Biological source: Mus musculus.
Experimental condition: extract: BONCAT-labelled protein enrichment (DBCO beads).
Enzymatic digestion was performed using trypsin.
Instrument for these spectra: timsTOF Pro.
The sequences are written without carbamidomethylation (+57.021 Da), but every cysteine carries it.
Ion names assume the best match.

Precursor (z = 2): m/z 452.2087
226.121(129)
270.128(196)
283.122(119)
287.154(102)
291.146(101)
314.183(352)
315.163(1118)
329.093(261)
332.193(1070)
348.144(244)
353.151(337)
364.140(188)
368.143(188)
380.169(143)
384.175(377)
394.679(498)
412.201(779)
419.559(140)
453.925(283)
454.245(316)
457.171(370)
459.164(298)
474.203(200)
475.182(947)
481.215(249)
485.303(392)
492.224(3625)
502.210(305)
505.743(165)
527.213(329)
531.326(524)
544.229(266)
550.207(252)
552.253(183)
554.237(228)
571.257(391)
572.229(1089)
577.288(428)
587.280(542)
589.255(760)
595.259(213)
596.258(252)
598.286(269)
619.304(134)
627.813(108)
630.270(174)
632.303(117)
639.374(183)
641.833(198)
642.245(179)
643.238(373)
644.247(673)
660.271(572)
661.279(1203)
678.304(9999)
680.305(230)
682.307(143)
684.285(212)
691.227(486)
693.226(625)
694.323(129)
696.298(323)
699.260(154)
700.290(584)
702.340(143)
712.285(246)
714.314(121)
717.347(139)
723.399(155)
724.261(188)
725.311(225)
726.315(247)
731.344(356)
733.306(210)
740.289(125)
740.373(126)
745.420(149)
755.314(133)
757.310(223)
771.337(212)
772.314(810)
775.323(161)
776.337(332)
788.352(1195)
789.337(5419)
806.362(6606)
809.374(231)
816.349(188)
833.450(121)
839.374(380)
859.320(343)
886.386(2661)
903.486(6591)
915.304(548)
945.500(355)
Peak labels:
mz,ion
332.193,y3 +QGK
492.224,y4 +C
678.304,y5 +W
806.362,y6 +Q
226.121,b2 +PQ
412.201,b3 +W
572.229,b4 +C
700.290,b5 +Q
757.310,b6 +G
314.183,y3-H2O
315.163,y3-NH3
661.279,y5-NH3
789.337,y6-NH3
740.289,b6-NH3
Peptide matches: {"PQWCQGK": "99%"}
PTMs: only the fixed ones
Elemental formula: C39H58N12O11S
Monoisotopic mass: 902.4069 Da
Precursor mass error: -4.5 ppm
Backbone bonds with an ion: 6 of 6
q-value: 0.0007
Source protein: Myc box-dependent-interacting protein 1 (Bin1, O08539)
Position in protein: 183-189
Order not fixed by the main ion series: none